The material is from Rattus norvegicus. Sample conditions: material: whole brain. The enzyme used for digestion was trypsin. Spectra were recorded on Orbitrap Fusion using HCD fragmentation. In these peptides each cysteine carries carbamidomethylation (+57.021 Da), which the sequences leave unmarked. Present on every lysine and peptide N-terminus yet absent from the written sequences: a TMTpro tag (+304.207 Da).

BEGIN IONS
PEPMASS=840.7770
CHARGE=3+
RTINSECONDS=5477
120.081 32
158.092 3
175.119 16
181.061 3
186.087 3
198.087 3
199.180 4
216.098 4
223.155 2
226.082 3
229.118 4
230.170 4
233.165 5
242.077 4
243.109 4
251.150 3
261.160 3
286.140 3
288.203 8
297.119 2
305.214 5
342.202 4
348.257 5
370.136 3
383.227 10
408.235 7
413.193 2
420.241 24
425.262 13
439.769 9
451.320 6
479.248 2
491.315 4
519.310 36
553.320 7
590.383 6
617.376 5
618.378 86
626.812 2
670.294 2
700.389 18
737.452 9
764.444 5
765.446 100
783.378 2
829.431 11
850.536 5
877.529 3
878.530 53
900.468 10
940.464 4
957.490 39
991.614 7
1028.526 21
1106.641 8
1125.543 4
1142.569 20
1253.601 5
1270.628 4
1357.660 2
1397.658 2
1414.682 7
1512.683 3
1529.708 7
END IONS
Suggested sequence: DVVFLIDGSQNAGAEFQHIR 99%
Calculated mass: 2519.3093 Da
Error: -0.1 ppm
Bond coverage: 19 of 19
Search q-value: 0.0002
Order not shown by the fragments: none
Annotation:
120.081 → immonium F
158.092 → y_1-NH3+
175.119 → y_1+
186.087 → internal NA
198.087 → internal SQ-H2O
216.098 → internal SQ
223.155 → internal HI-CO
229.118 → internal ID
233.165 → internal FL-CO
243.109 → internal QN
251.150 → internal HI
261.160 → internal FL
286.140 → internal IDG
288.203 → y_2+
305.214 → intact tag
342.202 → internal LID
408.235 → y_3-NH3+
413.193 → internal FQH
420.241 → b_1+
425.262 → y_3+
479.248 → y_8++
491.315 → a_2+
519.310 → b_2+
553.320 → y_4+
590.383 → a_3+
618.378 → b_3+
626.812 → y_11-H2O++
700.389 → y_5+
737.452 → a_4+
765.446 → b_4+
829.431 → y_6+
850.536 → a_5+
878.530 → b_5+
900.468 → y_7+
940.464 → y_8-NH3+
957.490 → y_8+
991.614 → b_6+
1028.526 → y_9+
1106.641 → b_7+
1125.543 → y_10-NH3+
1142.569 → y_10+
1253.601 → y_11-NH3+
1270.628 → y_11+
1357.660 → y_12+
1397.658 → y_13-NH3+
1414.682 → y_13+
1512.683 → y_14-NH3+
1529.708 → y_14+